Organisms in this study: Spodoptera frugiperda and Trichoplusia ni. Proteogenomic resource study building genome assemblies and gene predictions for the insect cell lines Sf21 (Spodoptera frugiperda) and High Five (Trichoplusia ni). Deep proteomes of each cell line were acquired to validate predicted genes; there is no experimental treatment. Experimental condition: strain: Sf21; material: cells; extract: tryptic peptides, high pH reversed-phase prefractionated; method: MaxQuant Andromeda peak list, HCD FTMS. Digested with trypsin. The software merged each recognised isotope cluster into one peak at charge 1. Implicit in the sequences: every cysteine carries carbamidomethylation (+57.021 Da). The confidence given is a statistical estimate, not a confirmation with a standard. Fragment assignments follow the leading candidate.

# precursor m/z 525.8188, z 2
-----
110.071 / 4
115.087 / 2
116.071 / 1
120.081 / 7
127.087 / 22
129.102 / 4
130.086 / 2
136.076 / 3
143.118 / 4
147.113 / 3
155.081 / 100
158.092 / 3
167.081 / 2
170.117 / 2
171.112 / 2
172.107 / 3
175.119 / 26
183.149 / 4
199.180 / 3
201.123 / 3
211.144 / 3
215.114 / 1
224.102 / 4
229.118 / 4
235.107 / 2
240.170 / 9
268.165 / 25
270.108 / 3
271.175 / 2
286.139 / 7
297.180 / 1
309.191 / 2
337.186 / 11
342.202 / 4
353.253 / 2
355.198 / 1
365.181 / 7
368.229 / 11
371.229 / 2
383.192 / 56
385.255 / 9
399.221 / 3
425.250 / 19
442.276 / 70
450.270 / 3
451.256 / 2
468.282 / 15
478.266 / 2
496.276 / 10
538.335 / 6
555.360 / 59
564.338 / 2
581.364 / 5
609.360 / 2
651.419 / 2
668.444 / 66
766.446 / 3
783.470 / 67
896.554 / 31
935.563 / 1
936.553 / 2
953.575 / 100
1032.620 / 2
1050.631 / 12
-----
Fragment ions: 175.119 [y1 +R], 385.255 [y3 +PI], 442.276 [y4 +G], 555.360 [y5 +L], 668.444 [y6 +L], 783.470 [y7 +D], 896.554 [y8 +L], 953.575 [y9 +G], 155.081 [b2 +PG], 268.165 [b3 +L], 383.192 [b4 +D], 496.276 [b5 +L], 609.360 [b6 +L], 158.092 [y1-17], 271.175 [y2-17], 368.229 [y3-17], 425.250 [y4-17], 538.335 [y5-17], 651.419 [y6-17], 766.446 [y7-17], 935.563 [y9-18], 936.553 [y9-17], 468.282 [y9-18(2+)], 365.181 [b4-18], 478.266 [b5-18], 127.087 [a2], 240.170 [a3], 355.198 [a4], 581.364 [a6], 1050.631 [p], 143.118 [internal GL-28], 171.112 [internal GL], 183.149 [internal PI-28], 201.123 [internal LD-28], 211.144 [internal PI], 229.118 [internal LD], 286.139 [internal GLD], 342.202 [internal LDL], 399.221 [internal GLDL]
Possible peptides:
* PGLDLLGPIR, very strong, 99%
Modifications: none | Molecular formula: C48H83N13O13 | Monoisotopic mass: 1049.6233 Da | Error: -0.3 ppm | Matched intensity: 91% | Bond coverage: 8 of 9